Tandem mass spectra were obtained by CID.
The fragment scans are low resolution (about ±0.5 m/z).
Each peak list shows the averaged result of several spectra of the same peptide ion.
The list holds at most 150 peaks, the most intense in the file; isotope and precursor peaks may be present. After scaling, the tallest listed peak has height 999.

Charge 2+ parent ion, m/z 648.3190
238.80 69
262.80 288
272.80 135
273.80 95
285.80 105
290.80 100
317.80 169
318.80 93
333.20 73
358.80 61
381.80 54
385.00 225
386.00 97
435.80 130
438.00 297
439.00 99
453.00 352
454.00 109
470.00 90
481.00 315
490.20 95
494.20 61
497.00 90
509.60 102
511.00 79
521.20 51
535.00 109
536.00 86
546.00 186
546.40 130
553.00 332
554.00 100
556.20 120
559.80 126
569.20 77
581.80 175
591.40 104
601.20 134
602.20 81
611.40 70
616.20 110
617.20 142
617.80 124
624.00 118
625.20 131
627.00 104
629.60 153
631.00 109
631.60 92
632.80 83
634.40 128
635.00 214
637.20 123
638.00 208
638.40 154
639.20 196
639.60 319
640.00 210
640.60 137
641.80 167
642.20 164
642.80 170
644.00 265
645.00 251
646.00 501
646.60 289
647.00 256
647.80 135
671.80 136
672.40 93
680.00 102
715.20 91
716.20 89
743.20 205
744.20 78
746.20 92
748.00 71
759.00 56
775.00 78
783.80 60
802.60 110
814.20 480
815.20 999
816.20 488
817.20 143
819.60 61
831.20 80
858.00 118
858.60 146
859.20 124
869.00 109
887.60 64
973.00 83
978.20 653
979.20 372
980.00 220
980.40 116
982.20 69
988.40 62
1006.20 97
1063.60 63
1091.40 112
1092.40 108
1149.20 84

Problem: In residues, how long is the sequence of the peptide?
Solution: A total of 11 residues.

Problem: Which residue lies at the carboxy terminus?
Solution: K (lysine).

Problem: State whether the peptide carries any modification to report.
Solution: Nope.

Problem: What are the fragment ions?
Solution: [(438.00, "y4"), (553.00, "y5"), (815.20, "y7"), (978.20, "y8"), (1091.40, "y9"), (481.00, "b4"), (644.00, "b5"), (743.20, "b6"), (535.00, "y5-18"), (453.00, "a4"), (439.00, "y4 13C"), (554.00, "y5 13C"), (744.20, "b6 13C"), (816.20, "y7 13C"), (979.20, "y8 13C")]

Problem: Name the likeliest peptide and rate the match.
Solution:
  FGLYYVDFGSK (99%)